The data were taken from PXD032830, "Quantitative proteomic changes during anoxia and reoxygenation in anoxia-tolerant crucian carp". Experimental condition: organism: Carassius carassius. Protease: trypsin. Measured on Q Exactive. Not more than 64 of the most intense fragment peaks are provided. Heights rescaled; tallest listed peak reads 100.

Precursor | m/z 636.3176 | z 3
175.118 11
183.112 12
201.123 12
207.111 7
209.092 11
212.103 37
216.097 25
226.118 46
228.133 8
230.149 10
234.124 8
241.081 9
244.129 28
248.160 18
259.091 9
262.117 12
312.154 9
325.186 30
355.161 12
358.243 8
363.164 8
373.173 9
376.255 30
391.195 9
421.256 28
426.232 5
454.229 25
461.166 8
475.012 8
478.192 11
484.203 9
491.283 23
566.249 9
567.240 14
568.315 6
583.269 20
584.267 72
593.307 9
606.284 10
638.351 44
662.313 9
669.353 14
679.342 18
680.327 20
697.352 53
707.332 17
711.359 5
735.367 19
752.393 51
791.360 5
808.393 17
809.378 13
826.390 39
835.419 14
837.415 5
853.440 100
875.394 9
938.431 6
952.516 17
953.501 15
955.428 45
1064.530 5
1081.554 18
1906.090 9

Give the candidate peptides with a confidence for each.
[Acetyl]-SDKPNLEEVTNFDKTK (prob. 99%)

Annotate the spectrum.
248.16 is y2 | 376.26 is y3 | 491.28 is y4 | 638.35 is y5 | 752.39 is y6 | 853.44 is y7 | 952.52 is y8 | 1081.55 is y9 | 593.31 is y15^3+ | 373.17 is b3 | 584.27 is b5 | 697.35 is b6 | 826.39 is b7 | 955.43 is b8 | 230.15 is y2-18 | 358.24 is y3-18 | 735.37 is y6-17 | 1064.53 is y9-17 | 355.16 is b3-18 | 567.24 is b5-17 | 679.34 is b6-18 | 680.33 is b6-17 | 669.35 is a6 | 183.11 is VT-18 internal | 201.12 is VT internal | 212.10 is PN internal | 216.10 is TN internal | 228.13 is NL internal | 234.12 is NF-28 internal | 241.08 is EE-18 internal | 244.13 is DK internal | 259.09 is EE internal | 262.12 is NF internal | 325.19 is PNL internal | 363.16 is TNF internal | 391.20 is FDK internal | 454.23 is PNLE internal | 478.19 is TNFD internal | 583.27 is PNLEE internal